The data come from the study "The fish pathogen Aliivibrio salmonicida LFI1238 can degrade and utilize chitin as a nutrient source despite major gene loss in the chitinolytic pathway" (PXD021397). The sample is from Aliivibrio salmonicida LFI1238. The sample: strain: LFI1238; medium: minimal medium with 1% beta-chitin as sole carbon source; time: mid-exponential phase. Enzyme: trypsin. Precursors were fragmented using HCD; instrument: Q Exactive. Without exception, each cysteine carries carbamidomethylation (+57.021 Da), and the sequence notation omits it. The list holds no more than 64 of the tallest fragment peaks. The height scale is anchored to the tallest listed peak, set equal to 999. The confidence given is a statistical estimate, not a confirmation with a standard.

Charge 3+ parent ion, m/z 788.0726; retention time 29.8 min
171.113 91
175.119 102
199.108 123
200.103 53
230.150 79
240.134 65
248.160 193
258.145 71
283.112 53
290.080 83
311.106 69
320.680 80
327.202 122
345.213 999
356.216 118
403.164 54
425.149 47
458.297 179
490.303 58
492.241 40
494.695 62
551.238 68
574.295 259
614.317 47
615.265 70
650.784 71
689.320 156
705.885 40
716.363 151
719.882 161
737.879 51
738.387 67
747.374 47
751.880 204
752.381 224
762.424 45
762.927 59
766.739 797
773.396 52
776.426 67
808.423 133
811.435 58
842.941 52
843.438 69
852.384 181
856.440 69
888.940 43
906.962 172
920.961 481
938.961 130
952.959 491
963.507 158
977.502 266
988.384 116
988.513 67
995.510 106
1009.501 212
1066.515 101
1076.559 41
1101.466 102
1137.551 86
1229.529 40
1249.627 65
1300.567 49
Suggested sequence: TRRPEVM(+15.99)GGIGGFGALCELPTK
Confidence in the match: 0.90
Formula: C101H168N30O31S2
Monoisotopic mass: 2361.1933 Da
Mass error: +1.1 ppm
Backbone bonds with an ion: 10 of 21
Neutral mass: 2361.196 Da
Residues whose order the peaks leave open: T1-E5, V6-I10, C17-E18, T21-K22
Explained peaks:
y2-H2O: 230.150
y2: 248.160
b5 2+: 320.680
y3-H2O: 327.202
y3: 345.213
int(LCE): 403.164
y4: 458.297
b9-NH3 2+: 492.241
b12 2+: 614.317
b14 2+: 716.363
y6: 747.374
b15 2+: 751.880
b15 2+ M+1: 752.381
p-CH4SO 3+: 766.739
b16 2+: 808.423
b18 2+: 952.959
y9: 988.513
b19 2+: 1009.501
y12: 1249.627